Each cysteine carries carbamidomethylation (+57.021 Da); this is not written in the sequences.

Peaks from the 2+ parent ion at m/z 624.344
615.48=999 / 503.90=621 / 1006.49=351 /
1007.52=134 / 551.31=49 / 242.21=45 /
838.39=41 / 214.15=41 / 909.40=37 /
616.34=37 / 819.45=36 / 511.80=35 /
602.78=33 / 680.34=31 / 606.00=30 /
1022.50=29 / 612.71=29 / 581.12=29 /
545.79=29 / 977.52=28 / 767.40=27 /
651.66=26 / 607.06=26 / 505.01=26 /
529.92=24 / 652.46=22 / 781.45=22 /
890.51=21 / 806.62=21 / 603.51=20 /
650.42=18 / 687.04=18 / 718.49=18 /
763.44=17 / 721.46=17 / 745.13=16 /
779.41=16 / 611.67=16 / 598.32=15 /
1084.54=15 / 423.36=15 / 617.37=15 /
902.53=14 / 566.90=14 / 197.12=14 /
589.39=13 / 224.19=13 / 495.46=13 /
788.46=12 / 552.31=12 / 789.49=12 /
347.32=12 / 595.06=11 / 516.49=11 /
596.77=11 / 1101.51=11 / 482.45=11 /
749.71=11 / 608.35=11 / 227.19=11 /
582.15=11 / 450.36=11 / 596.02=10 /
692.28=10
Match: QIPQMVQLYK (99%)
PTMs: none
Elemental formula: C57H94N14O15S
Share of listed intensity explained: 71%
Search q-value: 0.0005
Neutral mass: 1246.673 Da
Residues whose order the peaks leave open: Q1-I2, M5-V6, Q7-K10
Fragment ions: a2 214.15; b2 242.21; y8++ 503.90; y4 551.31; y4 13C 552.31; b5-NH3 581.12; b5-NH3 13C 582.15; p-H2O++ 615.48; b6-NH3 680.34; y6 781.45; y7 909.40; y8 1006.49; y8 13C 1007.52

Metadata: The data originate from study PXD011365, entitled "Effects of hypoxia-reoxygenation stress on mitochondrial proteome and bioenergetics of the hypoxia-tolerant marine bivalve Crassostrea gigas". The sample was taken from Magallana gigas. Conditions of this sample: material: gill mitochondria; extract: phosphoprotein-enriched mitochondrial proteins. Enzymatic digestion was performed using trypsin. Fragment m/z values are accurate only to about 0.5.